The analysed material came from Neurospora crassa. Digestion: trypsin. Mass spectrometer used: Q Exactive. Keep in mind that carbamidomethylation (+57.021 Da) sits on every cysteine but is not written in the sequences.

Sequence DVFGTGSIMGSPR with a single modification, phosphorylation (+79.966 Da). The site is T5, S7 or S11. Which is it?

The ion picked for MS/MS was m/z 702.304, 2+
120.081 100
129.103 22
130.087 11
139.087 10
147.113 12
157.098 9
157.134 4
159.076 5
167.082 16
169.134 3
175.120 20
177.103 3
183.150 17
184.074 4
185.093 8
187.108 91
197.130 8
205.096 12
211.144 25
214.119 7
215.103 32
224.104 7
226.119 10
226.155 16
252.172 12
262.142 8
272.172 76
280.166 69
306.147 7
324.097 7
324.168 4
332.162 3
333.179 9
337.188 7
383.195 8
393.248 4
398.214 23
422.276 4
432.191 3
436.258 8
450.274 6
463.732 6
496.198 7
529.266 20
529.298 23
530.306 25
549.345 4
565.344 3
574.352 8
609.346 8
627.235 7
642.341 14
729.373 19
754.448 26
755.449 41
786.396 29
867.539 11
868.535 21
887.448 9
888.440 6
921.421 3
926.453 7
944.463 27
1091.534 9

A fit to y4 at 496.198 and y5 at 627.235 is obtained with S11 and not with S7. The assignment to S11 agrees with y4 at 496.198 and y5 at 627.235, while the assignment to T5 does not. So it is S11: DVFGTGSIMGS[+79.9663]PR.

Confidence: confident, 99%
Assigned peaks:
120.081  imm. F
159.076  internal GT
175.120  y1
177.103  internal FG-28
187.108  a2
205.096  internal FG
215.103  b2
272.172  y2
306.147  internal FGT
398.214  y4-98
496.198  y4
627.235  y5
642.341  y6-98
729.373  y7-98
786.396  y8-98
887.448  y9-98
944.463  y10-98
1091.534  y11-98